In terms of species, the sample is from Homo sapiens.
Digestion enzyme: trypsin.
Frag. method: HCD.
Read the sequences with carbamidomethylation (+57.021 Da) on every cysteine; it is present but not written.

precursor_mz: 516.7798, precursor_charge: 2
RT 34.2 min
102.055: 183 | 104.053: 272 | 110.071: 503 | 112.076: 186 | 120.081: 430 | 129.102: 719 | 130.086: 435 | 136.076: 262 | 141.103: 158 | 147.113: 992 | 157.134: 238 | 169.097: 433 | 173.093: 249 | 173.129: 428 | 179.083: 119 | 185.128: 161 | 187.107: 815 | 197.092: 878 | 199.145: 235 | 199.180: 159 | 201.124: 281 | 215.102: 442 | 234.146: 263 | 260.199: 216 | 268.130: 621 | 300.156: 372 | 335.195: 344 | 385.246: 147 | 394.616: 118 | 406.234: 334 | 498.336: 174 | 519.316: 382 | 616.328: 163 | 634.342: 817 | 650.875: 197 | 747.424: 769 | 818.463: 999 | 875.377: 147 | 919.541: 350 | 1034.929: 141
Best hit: [Acetyl]-ATAIDIATSK (secure, 99%)
PTMs: acetylation on the N-terminus
Molecular formula: C44H77N11O17
Theoretical neutral mass: 1031.5499 Da
Precursor mass error: -4.7 ppm
Matched intensity: 66%
Backbone bonds with an ion: 8 of 9
From protein: Heat shock 70 kDa protein 12A (HSPA12A, O43301)
Precursor neutral mass: 1031.545 Da
Order not fixed by the main ion series: A1-T2
Fragment ions:
102.055: 183 [n/a] | 104.053: 272 [n/a] | 110.071: 503 [n/a] | 112.076: 186 [n/a] | 120.081: 430 [n/a] | 129.102: 719 [y(1)-H2O] | 130.086: 435 [y(1)-NH3] | 136.076: 262 [n/a] | 141.103: 158 [n/a] | 147.113: 992 [y(1)] | 157.134: 238 [AI-CO internal] | 169.097: 433 [n/a] | 173.093: 249 [TA internal] | 173.129: 428 [n/a] | 179.083: 119 [n/a] | 185.128: 161 [AI internal] | 187.107: 815 [a(2)] | 197.092: 878 [b(2)-H2O] | 199.145: 235 [n/a] | 199.180: 159 [n/a] | 201.124: 281 [n/a] | 215.102: 442 [b(2)] | 234.146: 263 [y(2)] | 260.199: 216 [n/a] | 268.130: 621 [b(3)-H2O] | 300.156: 372 [AID internal] | 335.195: 344 [y(3)] | 385.246: 147 [n/a] | 394.616: 118 [n/a] | 406.234: 334 [y(4)] | 498.336: 174 [n/a] | 519.316: 382 [y(5)] | 616.328: 163 [y(6)-H2O] | 634.342: 817 [y(6)] | 650.875: 197 [n/a] | 747.424: 769 [y(7)] | 818.463: 999 [y(8)] | 875.377: 147 [n/a] | 919.541: 350 [n/a] | 1034.929: 141 [n/a]